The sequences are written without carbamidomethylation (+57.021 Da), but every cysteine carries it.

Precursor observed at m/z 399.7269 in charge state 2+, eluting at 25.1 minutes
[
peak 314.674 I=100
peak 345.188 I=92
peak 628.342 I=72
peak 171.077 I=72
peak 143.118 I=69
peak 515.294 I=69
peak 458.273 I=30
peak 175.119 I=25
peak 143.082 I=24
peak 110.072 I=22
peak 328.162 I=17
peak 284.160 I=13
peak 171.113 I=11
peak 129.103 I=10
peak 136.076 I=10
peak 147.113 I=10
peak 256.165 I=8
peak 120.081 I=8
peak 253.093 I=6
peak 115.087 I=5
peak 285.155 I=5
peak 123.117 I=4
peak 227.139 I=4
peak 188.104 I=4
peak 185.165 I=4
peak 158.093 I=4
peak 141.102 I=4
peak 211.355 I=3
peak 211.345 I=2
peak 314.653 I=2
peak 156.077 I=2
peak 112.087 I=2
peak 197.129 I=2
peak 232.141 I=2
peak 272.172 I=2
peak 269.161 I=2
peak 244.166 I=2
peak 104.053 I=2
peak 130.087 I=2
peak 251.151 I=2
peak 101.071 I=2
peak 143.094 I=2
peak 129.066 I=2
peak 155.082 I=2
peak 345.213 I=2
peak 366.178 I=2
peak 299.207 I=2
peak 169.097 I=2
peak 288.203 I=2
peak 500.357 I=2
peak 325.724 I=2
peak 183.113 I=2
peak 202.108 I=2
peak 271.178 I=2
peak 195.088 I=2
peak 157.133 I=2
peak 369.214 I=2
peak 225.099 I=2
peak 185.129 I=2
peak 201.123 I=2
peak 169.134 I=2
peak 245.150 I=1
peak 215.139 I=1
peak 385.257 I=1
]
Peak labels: 175.12 [y1+ +R]; 232.14 [y2+ +G]; 345.19 [y3+ +P(ox)]; 458.27 [y4+ +L]; 515.29 [y5+ +G]; 628.34 [y6+ +P(ox)]; 314.67 [y6++]; 171.11 [b2+ +GL]; 284.16 [b3+ +P(ox)]; 158.09 [y1-NH3+]; 328.16 [y3-NH3+]; 143.12 [a2+]; 256.17 [a3+]; 143.08 [internal P(ox)G-CO]; 171.08 [internal P(ox)G]; 227.14 [internal LP(ox)]; 112.09 [immonium R-NH3]
Putative IDs: {"GLP(ox)GLP(ox)GR": "long shot", "GLP(ox)GIP(ox)GR": "long shot", "GIP(ox)GLP(ox)GR": "long shot"}
Neutral mass: 797.439 Da

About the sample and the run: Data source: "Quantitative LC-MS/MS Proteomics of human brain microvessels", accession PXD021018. organism=Homo sapiens. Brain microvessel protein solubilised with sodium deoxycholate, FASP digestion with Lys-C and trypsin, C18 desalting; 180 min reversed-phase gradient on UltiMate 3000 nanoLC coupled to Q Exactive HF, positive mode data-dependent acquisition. Sample details: material: brain microvessels; extract: tryptic peptides (FASP). The proteins underwent trypsin digestion. Instrument: Q Exactive HF, HCD.